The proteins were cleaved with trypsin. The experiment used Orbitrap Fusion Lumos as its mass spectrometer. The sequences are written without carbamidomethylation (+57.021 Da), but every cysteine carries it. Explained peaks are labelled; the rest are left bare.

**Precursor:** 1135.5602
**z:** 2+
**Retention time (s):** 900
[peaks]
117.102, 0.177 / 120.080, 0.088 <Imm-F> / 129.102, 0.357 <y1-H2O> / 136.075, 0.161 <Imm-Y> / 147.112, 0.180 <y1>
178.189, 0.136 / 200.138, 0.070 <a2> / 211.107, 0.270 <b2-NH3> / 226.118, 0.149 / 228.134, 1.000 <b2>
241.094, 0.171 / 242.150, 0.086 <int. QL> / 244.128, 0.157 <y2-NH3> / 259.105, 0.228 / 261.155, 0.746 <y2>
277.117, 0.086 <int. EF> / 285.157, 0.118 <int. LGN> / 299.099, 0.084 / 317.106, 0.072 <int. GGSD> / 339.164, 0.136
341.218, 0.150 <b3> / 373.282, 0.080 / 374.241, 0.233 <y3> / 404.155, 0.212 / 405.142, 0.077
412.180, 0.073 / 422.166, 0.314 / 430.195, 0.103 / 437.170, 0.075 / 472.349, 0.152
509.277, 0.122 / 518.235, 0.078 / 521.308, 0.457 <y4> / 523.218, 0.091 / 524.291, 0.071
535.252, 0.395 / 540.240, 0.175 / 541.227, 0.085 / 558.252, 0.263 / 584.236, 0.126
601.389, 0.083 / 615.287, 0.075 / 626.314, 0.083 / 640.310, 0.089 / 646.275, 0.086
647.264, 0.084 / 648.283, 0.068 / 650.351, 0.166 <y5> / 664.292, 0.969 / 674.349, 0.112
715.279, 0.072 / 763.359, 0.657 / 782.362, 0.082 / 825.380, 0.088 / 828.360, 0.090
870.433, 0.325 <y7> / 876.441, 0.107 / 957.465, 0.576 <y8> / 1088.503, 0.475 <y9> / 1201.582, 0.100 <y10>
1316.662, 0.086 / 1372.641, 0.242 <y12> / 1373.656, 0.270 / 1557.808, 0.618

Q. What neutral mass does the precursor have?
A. Subtract 1.00728 from the m/z and multiply the result by 2: 2269.106 Da.

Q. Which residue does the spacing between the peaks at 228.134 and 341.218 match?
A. Gap: 113.084 | Match: leucine or isoleucine (L/I) | Residue mass: 113.084

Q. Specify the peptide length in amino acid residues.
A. 21 residues.

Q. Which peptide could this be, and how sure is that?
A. VQLGGSDQLGNIMSGYEFINK
ID confidence: 99%

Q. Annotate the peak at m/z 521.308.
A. It is y4 at m/z 521.308: the last 4 residues (FINK), charge 1+.